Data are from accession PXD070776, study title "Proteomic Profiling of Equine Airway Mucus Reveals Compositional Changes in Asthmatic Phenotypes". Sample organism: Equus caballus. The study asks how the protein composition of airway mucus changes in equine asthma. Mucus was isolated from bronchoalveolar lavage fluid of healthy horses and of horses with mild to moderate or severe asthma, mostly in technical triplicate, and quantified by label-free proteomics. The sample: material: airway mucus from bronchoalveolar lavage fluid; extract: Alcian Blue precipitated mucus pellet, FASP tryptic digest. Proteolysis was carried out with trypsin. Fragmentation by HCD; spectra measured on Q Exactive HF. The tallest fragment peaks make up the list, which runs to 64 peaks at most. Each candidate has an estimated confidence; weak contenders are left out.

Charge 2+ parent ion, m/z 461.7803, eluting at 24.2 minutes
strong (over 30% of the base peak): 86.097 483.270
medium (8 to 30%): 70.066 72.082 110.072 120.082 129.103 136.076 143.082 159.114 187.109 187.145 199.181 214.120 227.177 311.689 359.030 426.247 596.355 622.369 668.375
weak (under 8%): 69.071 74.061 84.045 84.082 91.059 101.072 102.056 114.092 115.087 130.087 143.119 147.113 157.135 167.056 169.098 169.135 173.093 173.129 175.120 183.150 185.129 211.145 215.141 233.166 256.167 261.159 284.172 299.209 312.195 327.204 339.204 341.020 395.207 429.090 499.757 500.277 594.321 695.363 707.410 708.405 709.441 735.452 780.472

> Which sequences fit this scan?
AAALLGPPGR
How sure: 99%

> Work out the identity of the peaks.
86.097  immonium L/I
483.270  y5
214.120  b3
596.355  y6
70.066  immonium P
426.247  y4
143.082  b2
175.120  y1
299.209  a4
327.204  b4
115.087  a2
709.441  y7
256.167  int. AAL
780.472  y8

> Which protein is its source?
UMP-CMP kinase 2, mitochondrial (CMPK2, F6PQ62), residues 61 to 70.

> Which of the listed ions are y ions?
y1, y4, y5, y6, y7 and y8.